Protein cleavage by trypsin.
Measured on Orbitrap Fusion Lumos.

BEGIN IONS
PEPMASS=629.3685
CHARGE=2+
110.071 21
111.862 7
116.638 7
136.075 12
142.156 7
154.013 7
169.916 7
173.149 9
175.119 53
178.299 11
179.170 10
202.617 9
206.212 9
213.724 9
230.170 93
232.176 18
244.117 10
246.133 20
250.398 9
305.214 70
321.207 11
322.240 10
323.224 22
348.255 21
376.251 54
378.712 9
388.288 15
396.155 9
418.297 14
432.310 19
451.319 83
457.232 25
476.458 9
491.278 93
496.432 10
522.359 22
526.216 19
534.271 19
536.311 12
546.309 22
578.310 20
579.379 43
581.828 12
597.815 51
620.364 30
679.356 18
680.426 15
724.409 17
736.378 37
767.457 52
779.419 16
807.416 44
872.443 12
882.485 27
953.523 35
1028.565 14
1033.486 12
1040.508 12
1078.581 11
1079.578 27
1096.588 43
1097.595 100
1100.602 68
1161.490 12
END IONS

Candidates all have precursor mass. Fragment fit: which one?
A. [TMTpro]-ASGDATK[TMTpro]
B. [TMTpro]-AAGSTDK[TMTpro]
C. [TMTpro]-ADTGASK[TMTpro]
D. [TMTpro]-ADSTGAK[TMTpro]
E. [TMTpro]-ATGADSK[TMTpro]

Option D.

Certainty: 0.99
Ion assignments:
305.214 tag ion
348.255 a1
376.251 b1
451.319 y1
491.278 b2
522.359 y2
578.310 b3
579.379 y3
620.364 precursor-H2O 2+
679.356 b4
680.426 y4
736.378 b5
767.457 y5
779.419 a6
807.416 b6
882.485 y6